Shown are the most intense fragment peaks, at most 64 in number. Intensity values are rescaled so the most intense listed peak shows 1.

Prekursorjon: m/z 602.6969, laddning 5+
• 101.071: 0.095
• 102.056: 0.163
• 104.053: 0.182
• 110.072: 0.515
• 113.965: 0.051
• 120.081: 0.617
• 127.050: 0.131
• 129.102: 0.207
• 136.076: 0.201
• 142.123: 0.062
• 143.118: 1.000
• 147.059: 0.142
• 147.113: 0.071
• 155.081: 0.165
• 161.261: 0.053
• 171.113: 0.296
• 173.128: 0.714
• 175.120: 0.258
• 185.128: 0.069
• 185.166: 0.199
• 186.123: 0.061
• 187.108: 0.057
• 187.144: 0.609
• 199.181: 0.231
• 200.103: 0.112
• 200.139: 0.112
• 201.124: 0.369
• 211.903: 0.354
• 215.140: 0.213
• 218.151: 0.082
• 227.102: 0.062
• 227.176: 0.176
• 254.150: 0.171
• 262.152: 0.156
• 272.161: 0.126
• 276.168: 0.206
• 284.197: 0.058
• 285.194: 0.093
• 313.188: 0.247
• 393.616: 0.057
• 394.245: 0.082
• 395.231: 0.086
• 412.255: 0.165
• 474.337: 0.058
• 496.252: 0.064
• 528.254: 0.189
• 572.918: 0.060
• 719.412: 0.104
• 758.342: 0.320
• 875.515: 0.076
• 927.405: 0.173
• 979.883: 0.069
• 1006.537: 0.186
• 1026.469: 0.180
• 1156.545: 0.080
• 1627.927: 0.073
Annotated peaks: y1 +R at 175.120 | y2 +S at 262.152 | y4 +HE at 528.254 | y6 +TE at 758.342 | y10 at 1156.545 | b2 +QA at 200.103 | b3 +L at 313.188 | b4 +V at 412.255 | b4-H2O at 394.245 | b4-NH3 at 395.231 | a1 at 101.071 | a3 at 285.194 | int ALV at 284.197 | E immonium at 102.056 | M immonium at 104.053 | H immonium at 110.072 | F immonium at 120.081
Possible sequences:
  QALVIEGSDVLANHFGMAPGMLTEHESR 0.90
Mods: none
Chemical formula: C129H205N37O42S2
Explained intensity: 32%
Source protein: Putative competence-damage inducible protein (cinA, P46323)
Position in protein: 121-148
Organism: Bacillus subtilis
Observed mass: 3008.448 Da
Residues whose order the peaks leave open: Q1-A2, I5-A18, P19-L22, T23-E24, H25-E26

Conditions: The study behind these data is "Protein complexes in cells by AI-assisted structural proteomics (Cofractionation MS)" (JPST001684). Organism: Bacillus subtilis subsp. subtilis str. 168. Conditions of this sample: strain: 168. Peptides were produced with trypsin as the protease. Analysis was carried out on Q Exactive.